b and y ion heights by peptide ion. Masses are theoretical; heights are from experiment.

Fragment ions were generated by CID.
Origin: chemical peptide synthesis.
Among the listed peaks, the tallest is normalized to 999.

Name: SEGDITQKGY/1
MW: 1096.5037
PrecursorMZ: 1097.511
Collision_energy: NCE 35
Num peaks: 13
367.198 177 y3
389.130 98 b4
495.256 141 y4
502.214 174 b5
596.304 409 y5
603.262 129 b6
709.388 408 y6
731.321 537 b7
824.415 88 y7
859.416 600 b8
881.436 561 y8
916.437 999 b9
1010.479 10 y9

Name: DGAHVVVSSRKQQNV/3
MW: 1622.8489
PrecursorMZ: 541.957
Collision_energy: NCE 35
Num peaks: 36
173.056 29 b2
191.079 1 b4(2+)
232.129 27 y2
244.093 27 b3
290.148 13 b6(2+)
339.682 22 b7(2+)
360.188 13 y3
381.152 166 b4
383.198 14 b8(2+)
386.725 7 y6(2+)
430.241 17 y7(2+)
473.757 97 y8(2+)
480.220 214 b5
488.246 74 y4
523.291 86 y9(2+)
568.812 92 b11(2+)
572.825 463 y10(2+)
579.289 136 b6
616.341 21 y5
622.359 999 y11(2+)
632.841 99 b12(2+)
678.357 82 b7
690.889 559 y12(2+)
696.871 123 b13(2+)
726.408 35 y13(2+)
754.918 67 y14(2+)
765.389 9 b8
772.442 3 y6
859.474 4 y7
946.506 17 y8
1008.522 4 b10
1045.575 11 y9
1136.617 3 b11
1144.643 13 y10
1243.712 2 y11
1264.676 1 b12

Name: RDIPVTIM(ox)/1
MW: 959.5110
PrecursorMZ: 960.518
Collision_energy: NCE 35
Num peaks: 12
272.135 29 b2
279.137 3 y2
380.185 8 y3
385.219 67 b3
479.253 2 y4
482.272 5 b4
576.306 40 y5
581.341 50 b5
682.388 98 b6
689.390 72 y6
795.472 999 b7
804.417 4 y7

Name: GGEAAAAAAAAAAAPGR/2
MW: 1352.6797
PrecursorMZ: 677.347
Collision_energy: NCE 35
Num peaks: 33
232.140 5 y2
244.093 2 b3
315.130 1 b4
329.193 623 y3
378.212 2 y9(2+)
386.167 9 b5
400.230 929 y4
413.730 1 y10(2+)
449.249 3 y11(2+)
457.204 16 b6
471.267 229 y5
520.286 7 y13(2+)
528.241 29 b7
542.305 209 y6
599.278 58 b8
613.342 138 y7
620.326 24 y15(2+)
648.836 28 y16(2+)
670.315 28 b9
684.379 79 y8
741.353 131 b10
755.416 62 y9
812.390 213 b11
826.453 35 y10
883.427 253 b12
897.490 25 y11
954.464 999 b13
968.527 9 y12
1025.501 901 b14
1039.564 6 y13
1110.601 7 y14
1122.554 4 b15
1179.575 10 b16

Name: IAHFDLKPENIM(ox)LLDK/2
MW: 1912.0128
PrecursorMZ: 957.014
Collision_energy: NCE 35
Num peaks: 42
322.187 91 b3
375.224 34 y3
461.761 2 b8(2+)
469.256 63 b4
488.308 43 y4
496.260 2 y8(2+)
526.282 3 b9(2+)
544.786 3 y9(2+)
583.304 8 b10(2+)
584.283 391 b5
608.834 11 y10(2+)
635.343 52 y5
639.846 8 b11(2+)
665.376 9 y11(2+)
697.367 587 b6
713.363 50 b12(2+)
722.889 13 y12(2+)
748.427 22 y6
769.905 123 b13(2+)
796.424 62 y13(2+)
825.462 449 b7
826.447 219 b14(2+)
862.470 73 y7
864.953 291 y14(2+)
883.961 481 b15(2+)
900.472 62 y15(2+)
922.515 12 b8
991.513 16 y8
1051.557 68 b9
1088.566 999 y9
1165.600 39 b10
1216.661 259 y10
1278.684 96 b11
1329.745 278 y11
1425.719 44 b12
1444.772 139 y12
1538.804 42 b13
1591.840 96 y13
1651.888 34 b14
1728.899 3 y14
1766.915 16 b15
1799.936 1 y15

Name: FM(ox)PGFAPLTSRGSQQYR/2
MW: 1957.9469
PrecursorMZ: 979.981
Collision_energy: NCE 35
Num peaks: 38
295.111 5 b2
338.182 21 y2
449.185 19 b4
466.241 52 y3
491.247 26 y8(2+)
541.771 13 y9(2+)
594.299 37 y4
596.254 13 b5
598.313 3 y10(2+)
646.839 165 y11(2+)
667.291 35 b6
681.331 33 y5
682.357 77 y12(2+)
738.353 194 y6
747.364 31 b14(2+)
755.892 72 y13(2+)
764.344 11 b7
784.402 32 y14(2+)
811.393 61 b15(2+)
832.929 999 y15(2+)
877.428 44 b8
892.925 32 b16(2+)
894.454 61 y7
906.446 30 y16(2+)
981.486 6 y8
1065.507 112 b10
1082.534 18 y9
1195.618 23 y10
1221.609 65 b11
1278.630 17 b12
1292.671 91 y11
1363.708 37 y12
1365.662 8 b13
1493.721 57 b14
1567.798 5 y14
1621.779 11 b15
1664.850 28 y15
1784.842 93 b16

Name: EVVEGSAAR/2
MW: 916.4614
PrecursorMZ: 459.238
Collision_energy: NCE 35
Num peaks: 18
175.119 175 y1
229.118 466 b2
231.127 4 y5(2+)
246.156 180 y2
295.648 52 y6(2+)
317.193 310 y3
328.187 119 b3
345.182 842 y7(2+)
394.717 50 y8(2+)
404.225 189 y4
461.247 1 y5
514.251 30 b5
590.289 999 y6
601.283 40 b6
672.320 12 b7
689.358 503 y7
743.357 21 b8
788.426 4 y8

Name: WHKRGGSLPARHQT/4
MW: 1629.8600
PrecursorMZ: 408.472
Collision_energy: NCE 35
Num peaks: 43
120.066 14 y1
181.100 15 y4(3+)
193.095 1 y3(2+)
204.779 2 y5(3+)
222.459 6 b5(3+)
241.466 2 b6(3+)
248.124 41 y2
271.146 8 y4(2+)
303.835 9 y8(3+)
304.674 50 b4(2+)
308.172 16 b8(3+)
322.842 2 y9(3+)
324.146 194 b2
333.185 23 b5(2+)
341.849 18 y10(3+)
355.191 111 y6(2+)
364.202 12 b10(3+)
393.883 194 y11(3+)
405.212 2 b7(2+)
411.733 1 y7(2+)
416.235 76 b11(3+)
436.581 437 y12(3+)
452.240 101 b3
455.249 34 y8(2+)
461.754 999 b8(2+)
461.922 999 b12(3+)
482.268 934 y13(3+)
483.759 97 y9(2+)
504.608 776 b13(3+)
512.270 67 y10(2+)
541.284 29 y4
545.799 20 b10(2+)
590.321 26 y11(2+)
608.342 19 b4
612.321 22 y5
623.849 92 b11(2+)
654.368 7 y12(2+)
665.363 12 b5
692.379 46 b12(2+)
709.374 39 y6
809.417 2 b7
822.458 1 y7
922.501 8 b8

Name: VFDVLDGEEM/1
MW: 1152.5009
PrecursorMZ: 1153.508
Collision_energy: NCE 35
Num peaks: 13
362.171 68 b3
461.239 42 b4
465.165 3 y4
574.324 192 b5
580.192 67 y5
689.350 250 b6
693.276 289 y6
746.372 115 b7
792.344 112 y7
875.415 971 b8
907.371 48 y8
1004.457 999 b9
1054.440 34 y9

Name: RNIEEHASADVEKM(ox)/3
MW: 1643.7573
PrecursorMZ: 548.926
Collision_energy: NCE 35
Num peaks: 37
166.053 152 y1
212.099 7 y3(2+)
257.143 4 b4(2+)
271.151 7 b2
294.148 78 y2
354.665 22 y6(2+)
384.235 60 b3
390.193 999 b6(2+)
398.181 9 y7(2+)
423.191 73 y3
425.712 736 b7(2+)
433.700 42 y8(2+)
469.228 378 b8(2+)
502.229 169 y9(2+)
504.746 125 b9(2+)
513.278 337 b4
522.259 470 y4
562.260 451 b10(2+)
566.751 84 y10(2+)
611.794 165 b11(2+)
631.272 37 y11(2+)
637.286 156 y5
642.321 360 b5
676.315 683 b12(2+)
708.323 169 y6
740.363 513 b13(2+)
744.835 24 y13(2+)
779.379 110 b6
795.355 484 y7
850.417 90 b7
866.392 223 y8
937.449 7 b8
1003.451 6 y9
1008.486 9 b9
1123.513 16 b10
1222.581 16 b11
1351.624 8 b12

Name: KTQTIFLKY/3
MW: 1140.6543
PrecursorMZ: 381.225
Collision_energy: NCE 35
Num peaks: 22
182.081 106 y1
212.134 11 y3(2+)
230.132 11 b4(2+)
230.150 11 b2
285.668 152 y4(2+)
286.674 378 b5(2+)
310.176 14 y2
342.210 19 y5(2+)
358.208 15 b3
360.208 34 b6(2+)
392.734 8 y6(2+)
416.750 12 b7(2+)
423.260 110 y3
456.763 1 y7(2+)
459.256 527 b4
507.287 8 y8(2+)
570.329 999 y4
572.340 155 b5
683.413 7 y5
719.409 4 b6
784.460 1 y6
832.493 1 b7

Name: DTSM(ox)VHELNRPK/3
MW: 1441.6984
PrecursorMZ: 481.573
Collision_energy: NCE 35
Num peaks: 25
147.113 9 y1
217.082 117 b2
244.166 11 y2
304.114 8 b3
314.200 31 y5(2+)
344.142 9 b6(2+)
378.722 44 y6(2+)
400.267 24 y3
408.663 14 b7(2+)
447.251 116 y7(2+)
451.149 63 b4
496.785 187 y8(2+)
514.310 37 y4
522.227 7 b9(2+)
550.218 29 b5
570.303 244 y9(2+)
600.277 41 b10(2+)
613.819 999 y10(2+)
627.394 32 y5
664.343 32 y11(2+)
687.277 14 b6
756.436 6 y6
816.319 4 b7
929.403 1 b8
992.564 1 y8

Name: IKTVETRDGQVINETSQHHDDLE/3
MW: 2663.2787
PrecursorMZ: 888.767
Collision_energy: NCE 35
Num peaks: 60
261.145 3 y2
286.176 1 b5(2+)
314.632 1 y5(2+)
336.700 2 b6(2+)
343.234 10 b3
376.171 2 y3
383.162 1 y6(2+)
442.302 8 b4
447.191 2 y7(2+)
472.264 11 b8(2+)
490.707 9 y8(2+)
491.198 3 y4
500.775 3 b9(2+)
541.231 18 y9(2+)
564.804 42 b10(2+)
571.345 29 b5
605.752 49 y10(2+)
614.338 138 b11(2+)
628.257 77 y5
662.774 42 y11(2+)
670.880 159 b12(2+)
672.393 22 b6
719.316 62 y12(2+)
727.902 68 b13(2+)
765.316 100 y6
768.850 57 y13(2+)
792.423 140 b14(2+)
828.494 15 b7
842.947 51 b15(2+)
861.390 101 y15(2+)
893.375 8 y7
918.903 15 y16(2+)
943.521 106 b8
950.492 77 b17(2+)
980.407 99 y8
996.954 26 y17(2+)
1000.542 18 b9
1019.022 138 b18(2+)
1047.478 187 y18(2+)
1081.454 224 y9
1087.551 106 b19(2+)
1111.999 127 y19(2+)
1128.601 43 b10
1145.065 91 b20(2+)
1161.533 212 y20(2+)
1210.497 91 y10
1212.057 999 y21(2+)
1227.669 52 b11
1259.120 34 b22(2+)
1324.540 163 y11
1340.753 41 b12
1437.624 50 y12
1454.796 7 b13
1536.693 6 y13
1583.839 13 b14
1664.751 1 y14
1684.886 1 b15
1721.773 19 y15
1771.918 1 b16
1899.977 1 b17

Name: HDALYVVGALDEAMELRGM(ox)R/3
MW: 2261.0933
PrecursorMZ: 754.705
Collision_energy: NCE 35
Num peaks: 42
219.111 3 b4(2+)
253.093 209 b2
268.142 6 y4(2+)
324.130 134 b3
350.177 3 b6(2+)
379.176 36 y3
389.205 29 y6(2+)
428.222 18 b8(2+)
437.214 192 b4
454.726 21 y7(2+)
490.244 46 y8(2+)
520.282 8 b10(2+)
535.277 11 y4
554.766 159 y9(2+)
577.796 30 b11(2+)
600.278 165 b5
612.279 32 y10(2+)
642.317 64 b12(2+)
648.361 86 y5
668.821 49 y11(2+)
699.346 211 b6
704.340 85 y12(2+)
732.850 215 y13(2+)
743.356 125 b14(2+)
777.404 20 y6
782.385 363 y14(2+)
798.414 127 b7
831.919 492 y15(2+)
855.436 40 b8
864.419 35 b16(2+)
908.444 22 y7
913.450 999 y16(2+)
926.473 53 b9
970.980 208 b18(2+)
1039.557 86 b10
1044.498 47 b19(2+)
1063.024 853 y19(2+)
1108.524 42 y9
1154.584 29 b11
1283.627 13 b12
1464.693 1 y13
1485.704 3 b14